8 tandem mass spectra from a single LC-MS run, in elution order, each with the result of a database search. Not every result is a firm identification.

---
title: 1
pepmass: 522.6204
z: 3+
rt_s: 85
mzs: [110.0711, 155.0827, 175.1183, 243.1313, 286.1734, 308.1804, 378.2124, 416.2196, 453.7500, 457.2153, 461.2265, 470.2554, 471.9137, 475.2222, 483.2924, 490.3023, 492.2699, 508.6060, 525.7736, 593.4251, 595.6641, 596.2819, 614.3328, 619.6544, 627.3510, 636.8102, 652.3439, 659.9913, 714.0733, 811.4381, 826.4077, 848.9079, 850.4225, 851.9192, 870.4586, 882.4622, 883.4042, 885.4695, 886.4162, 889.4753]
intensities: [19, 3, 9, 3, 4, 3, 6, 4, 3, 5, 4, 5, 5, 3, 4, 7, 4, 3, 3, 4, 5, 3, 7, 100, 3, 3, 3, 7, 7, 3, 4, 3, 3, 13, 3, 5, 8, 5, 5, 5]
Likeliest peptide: [TMTpro]-GQHQAHSLERV
Chance of being right: 0.45
Next best: nothing close
Measured neutral mass: 1564.839 Da
Ion assignments: 811.4381 y7; 470.2554 y8^2; 490.3023 b2; 627.3510 b3; 378.2124 b4^2; 525.7736 b7^2; 110.0711 imm(H)

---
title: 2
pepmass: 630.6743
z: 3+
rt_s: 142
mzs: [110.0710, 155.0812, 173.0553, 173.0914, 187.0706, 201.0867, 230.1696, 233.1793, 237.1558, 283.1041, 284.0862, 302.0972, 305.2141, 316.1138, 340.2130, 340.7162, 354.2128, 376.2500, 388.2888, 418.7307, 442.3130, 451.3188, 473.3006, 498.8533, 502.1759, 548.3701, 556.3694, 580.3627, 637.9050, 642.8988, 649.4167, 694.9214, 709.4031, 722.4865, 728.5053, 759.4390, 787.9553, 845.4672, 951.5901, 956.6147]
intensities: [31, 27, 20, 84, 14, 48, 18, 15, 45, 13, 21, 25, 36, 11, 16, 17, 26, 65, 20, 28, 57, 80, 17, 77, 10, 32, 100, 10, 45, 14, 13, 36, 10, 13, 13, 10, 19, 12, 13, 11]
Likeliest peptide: AEDGENYDIK[TMTpro]K[TMTpro]
Chance of being right: 0.99
Next best: nothing close
Bond coverage: 9 of 10; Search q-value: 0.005; From protein: Tubulin-specific chaperone A (TBCA, O75347); Residues: 42-52; Measured neutral mass: 1889.001 Da
Ion assignments: 451.3188 y1; 442.3130 y2^2; 498.8533 y3^2; 556.3694 y4^2; 637.9050 y5^2; 694.9214 y6^2; 759.4390 y7^2; 787.9553 y8^2; 845.4672 y9^2; 201.0867 b2; 316.1138 b3; 502.1759 b5; 173.0914 a2; 173.0553 int(DG); 187.0706 int(GE); 284.0862 int(EDG-18); 302.0972 int(EDG); 305.2141 cleaved tag

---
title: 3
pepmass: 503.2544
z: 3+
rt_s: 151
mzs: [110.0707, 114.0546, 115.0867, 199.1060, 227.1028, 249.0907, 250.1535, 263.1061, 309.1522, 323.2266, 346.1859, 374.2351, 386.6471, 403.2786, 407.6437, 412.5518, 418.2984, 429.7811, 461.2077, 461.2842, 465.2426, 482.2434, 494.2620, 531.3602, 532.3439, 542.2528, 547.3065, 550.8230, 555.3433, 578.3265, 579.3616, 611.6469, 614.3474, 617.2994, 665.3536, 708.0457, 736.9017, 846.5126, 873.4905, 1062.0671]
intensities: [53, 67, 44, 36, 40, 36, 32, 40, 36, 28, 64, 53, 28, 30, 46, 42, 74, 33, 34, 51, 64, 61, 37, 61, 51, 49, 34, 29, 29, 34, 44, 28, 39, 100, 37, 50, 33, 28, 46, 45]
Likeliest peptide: [TMTpro]-C[Carbamidomethyl]ISPEGVN[Deamidated]GNR
Chance of being right: 0.98
Next best: nothing close
Bond coverage: 6 of 10; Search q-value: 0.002; From protein: Serine/threonine-protein kinase DCLK2 (DCLK2, Q8N568); Residues: 373-383; Measured neutral mass: 1506.741 Da
Ion assignments: 346.1859 y3; 461.2077 y4; 617.2994 y6; 309.1522 y6^2; 465.2426 b1; 578.3265 b2; 665.3536 b3

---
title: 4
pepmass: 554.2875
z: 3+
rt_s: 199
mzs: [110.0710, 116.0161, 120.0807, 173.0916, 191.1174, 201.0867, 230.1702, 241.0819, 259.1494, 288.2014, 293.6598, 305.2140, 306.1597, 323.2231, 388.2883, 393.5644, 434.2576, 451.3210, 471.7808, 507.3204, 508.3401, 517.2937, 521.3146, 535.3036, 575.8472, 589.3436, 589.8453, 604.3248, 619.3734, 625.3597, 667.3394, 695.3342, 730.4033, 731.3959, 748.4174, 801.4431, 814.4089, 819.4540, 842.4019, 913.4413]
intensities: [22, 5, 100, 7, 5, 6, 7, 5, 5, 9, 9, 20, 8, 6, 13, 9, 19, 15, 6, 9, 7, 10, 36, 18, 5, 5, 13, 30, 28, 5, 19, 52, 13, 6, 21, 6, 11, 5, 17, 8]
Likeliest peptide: [TMTpro]-ETC[Carbamidomethyl]FAEE[Dehydrated]GK[TMTpro]
Chance of being right: 0.70
Next best: [TMTpro]-ETC[Carbamidomethyl]FAE[Dehydrated]EGK[TMTpro] - 0.20
The peaks do not settle the modification site.
From protein: Albumin (ALB, P02768); Residues: 589-597; Measured neutral mass: 1659.841 Da
Ion assignments for the first candidate: 451.3210 y1; 508.3401 y2; 619.3734 y3; 748.4174 y4; 819.4540 y5; 434.2576 b1; 535.3036 b2; 695.3342 b3; 842.4019 b4; 913.4413 b5; 730.4033 y4-18; 731.3959 y4-17; 801.4431 y5-18; 517.2937 b2-18; 667.3394 a3; 814.4089 a4; 173.0916 int(AE-28); 201.0867 int(AE); 241.0819 int(EE[Dehydrated]); 120.0807 imm(F); 305.2140 cleaved tag

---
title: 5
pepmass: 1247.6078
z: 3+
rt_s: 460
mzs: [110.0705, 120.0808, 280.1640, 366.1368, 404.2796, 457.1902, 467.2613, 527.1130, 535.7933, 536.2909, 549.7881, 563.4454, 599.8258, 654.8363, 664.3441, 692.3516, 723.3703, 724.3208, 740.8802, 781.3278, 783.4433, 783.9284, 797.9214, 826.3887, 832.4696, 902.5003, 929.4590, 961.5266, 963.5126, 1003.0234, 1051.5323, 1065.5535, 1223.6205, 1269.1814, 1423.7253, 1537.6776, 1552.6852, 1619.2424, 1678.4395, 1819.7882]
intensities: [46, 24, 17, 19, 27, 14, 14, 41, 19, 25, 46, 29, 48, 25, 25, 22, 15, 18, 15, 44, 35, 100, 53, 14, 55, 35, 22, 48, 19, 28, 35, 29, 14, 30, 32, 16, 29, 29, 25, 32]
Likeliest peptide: [TMTpro]-VTPTEEHVEGPLPSPVTNGTSPAQLN[Deamidated]GGSAC[Carbamidomethyl]SSR picked at isotope +2
Chance of being right: 0.50
Next best: [TMTpro]-VTPTEEHVEGPLPSPVTN[Deamidated]GTSPAQLNGGSAC[Carbamidomethyl]SSR picked at isotope +2 - 0.05
Measured neutral mass: 3739.802 Da (M+2 peak)
Ion assignments for the first candidate: 781.3278 y8; 404.2796 b1; 832.4696 b5; 961.5266 b6; 549.7881 b7^2; 692.3516 b10^2; 740.8802 b11^2; 654.8363 b9-18^2; 457.1902 int(PTEE); 110.0705 imm(H)

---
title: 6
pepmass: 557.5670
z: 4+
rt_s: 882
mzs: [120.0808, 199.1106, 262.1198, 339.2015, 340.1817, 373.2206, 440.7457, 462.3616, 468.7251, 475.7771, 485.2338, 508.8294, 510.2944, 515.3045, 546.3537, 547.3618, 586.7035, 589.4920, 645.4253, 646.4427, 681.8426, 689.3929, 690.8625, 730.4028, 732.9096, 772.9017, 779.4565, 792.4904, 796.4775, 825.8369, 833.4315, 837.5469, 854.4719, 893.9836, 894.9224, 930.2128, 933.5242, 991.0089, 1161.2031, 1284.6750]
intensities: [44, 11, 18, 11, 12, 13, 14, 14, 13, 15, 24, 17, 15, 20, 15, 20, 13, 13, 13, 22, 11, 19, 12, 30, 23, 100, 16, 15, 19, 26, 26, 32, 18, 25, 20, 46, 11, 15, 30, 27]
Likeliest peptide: [TMTpro]-LGAVFNQVAFPLQYTPR picked at isotope +2
Chance of being right: 0.40
Next best: nothing close
Measured neutral mass: 2226.239 Da (M+2 peak)
Ion assignments: 373.2206 y3; 546.3537 b3; 645.4253 b4; 792.4904 b5; 120.0808 imm(F); 547.3618 b3 iso1

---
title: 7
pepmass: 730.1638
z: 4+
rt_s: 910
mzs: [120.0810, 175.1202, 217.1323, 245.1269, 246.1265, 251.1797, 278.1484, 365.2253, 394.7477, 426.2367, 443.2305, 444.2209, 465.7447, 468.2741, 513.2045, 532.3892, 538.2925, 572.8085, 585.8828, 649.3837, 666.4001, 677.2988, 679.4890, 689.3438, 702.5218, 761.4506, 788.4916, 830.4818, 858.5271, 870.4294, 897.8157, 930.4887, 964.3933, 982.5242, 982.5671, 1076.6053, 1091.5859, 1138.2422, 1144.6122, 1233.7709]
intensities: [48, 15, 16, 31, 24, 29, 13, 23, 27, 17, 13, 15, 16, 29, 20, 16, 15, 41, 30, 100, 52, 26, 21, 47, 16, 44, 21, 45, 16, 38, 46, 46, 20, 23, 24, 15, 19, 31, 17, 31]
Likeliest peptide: [TMTpro]-YLFSDITPTPFVPFTVSHLK[TMTpro]
Chance of being right: 0.70
Next best: nothing close
Measured neutral mass: 2916.626 Da
Ion assignments: 788.4916 y4; 394.7477 y4^2; 666.4001 y9^2; 468.2741 b1; 930.4887 b5; 1144.6122 b7; 120.0810 imm(F)

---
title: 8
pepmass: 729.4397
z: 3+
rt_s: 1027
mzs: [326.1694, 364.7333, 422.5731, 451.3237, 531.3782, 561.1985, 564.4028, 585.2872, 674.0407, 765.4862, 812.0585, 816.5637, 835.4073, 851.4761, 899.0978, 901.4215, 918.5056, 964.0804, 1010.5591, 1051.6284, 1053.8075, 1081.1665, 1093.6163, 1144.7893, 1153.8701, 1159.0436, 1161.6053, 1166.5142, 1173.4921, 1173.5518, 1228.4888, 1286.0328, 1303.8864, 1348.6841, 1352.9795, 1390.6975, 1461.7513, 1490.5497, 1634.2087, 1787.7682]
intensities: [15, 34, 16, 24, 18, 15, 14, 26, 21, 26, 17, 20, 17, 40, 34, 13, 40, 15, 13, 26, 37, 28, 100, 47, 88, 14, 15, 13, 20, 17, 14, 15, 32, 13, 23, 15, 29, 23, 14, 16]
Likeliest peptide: none found
Measured neutral mass: 2185.297 Da

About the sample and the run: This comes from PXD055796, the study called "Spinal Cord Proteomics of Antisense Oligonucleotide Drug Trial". The sample originates from Homo sapiens. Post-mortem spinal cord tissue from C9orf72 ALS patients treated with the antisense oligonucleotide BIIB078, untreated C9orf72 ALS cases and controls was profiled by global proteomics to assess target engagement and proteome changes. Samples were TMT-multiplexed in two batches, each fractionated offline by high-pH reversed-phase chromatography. Sample details: run type: fraction series; material: spinal cord tissue; extract: high-pH reversed-phase peptide fraction; fraction: 49. Digestion enzyme: trypsin. Measured on Orbitrap Astral (HCD).